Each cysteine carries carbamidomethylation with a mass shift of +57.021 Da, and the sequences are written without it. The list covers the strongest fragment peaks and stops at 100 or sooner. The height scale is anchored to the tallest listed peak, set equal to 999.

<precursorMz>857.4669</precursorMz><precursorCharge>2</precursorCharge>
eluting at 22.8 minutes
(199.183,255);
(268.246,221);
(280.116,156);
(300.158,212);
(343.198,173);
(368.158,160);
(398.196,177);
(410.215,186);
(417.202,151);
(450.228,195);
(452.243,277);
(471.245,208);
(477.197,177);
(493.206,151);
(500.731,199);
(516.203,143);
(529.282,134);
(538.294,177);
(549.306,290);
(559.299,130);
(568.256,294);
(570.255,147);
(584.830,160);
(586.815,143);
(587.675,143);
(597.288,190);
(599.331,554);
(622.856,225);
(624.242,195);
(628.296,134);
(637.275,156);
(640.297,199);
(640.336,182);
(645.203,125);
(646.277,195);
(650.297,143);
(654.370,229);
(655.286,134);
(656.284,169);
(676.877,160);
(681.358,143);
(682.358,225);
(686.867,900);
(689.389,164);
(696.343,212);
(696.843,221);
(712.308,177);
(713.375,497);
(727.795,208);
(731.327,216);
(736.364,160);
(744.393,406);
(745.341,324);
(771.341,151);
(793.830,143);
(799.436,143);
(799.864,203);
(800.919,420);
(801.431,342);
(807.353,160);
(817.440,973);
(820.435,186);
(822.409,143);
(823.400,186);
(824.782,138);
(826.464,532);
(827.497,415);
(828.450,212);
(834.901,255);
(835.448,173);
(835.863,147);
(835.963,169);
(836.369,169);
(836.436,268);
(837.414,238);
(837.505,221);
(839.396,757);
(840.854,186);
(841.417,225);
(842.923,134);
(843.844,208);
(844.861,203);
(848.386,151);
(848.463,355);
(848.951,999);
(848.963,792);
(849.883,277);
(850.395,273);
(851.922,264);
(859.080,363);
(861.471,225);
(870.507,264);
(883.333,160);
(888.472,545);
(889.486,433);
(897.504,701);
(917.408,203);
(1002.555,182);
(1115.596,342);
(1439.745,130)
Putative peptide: ILDEKNIAPASVTGTGK
Reliability: firm
Elemental formula: C74H128N20O26
Share of listed intensity explained: 32%
Bond coverage: 9 of 16
Stretches of unproven order: P9-T13, G14-K17
Ion assignments:
a2: 199.183
b4: 471.245
y12-H2O 2+: 549.306
b5: 599.331
b13 2+: 676.877
y14 2+: 686.867
b6-NH3: 696.343
b6: 713.375
y15 2+: 744.393
y9-H2O: 799.436
y16 2+: 800.919
y9: 817.440
b7: 826.464
precursor-H2O 2+: 848.463
precursor-NH3 2+: 848.963
y10: 888.472
b8: 897.504
y12: 1115.596

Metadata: Organism of origin: Flavobacterium sp. F52. Sample conditions: material: whole cells; medium: minimal A medium with glucose. Cleaved with trypsin. Measurements were performed with Orbitrap Fusion as the instrument.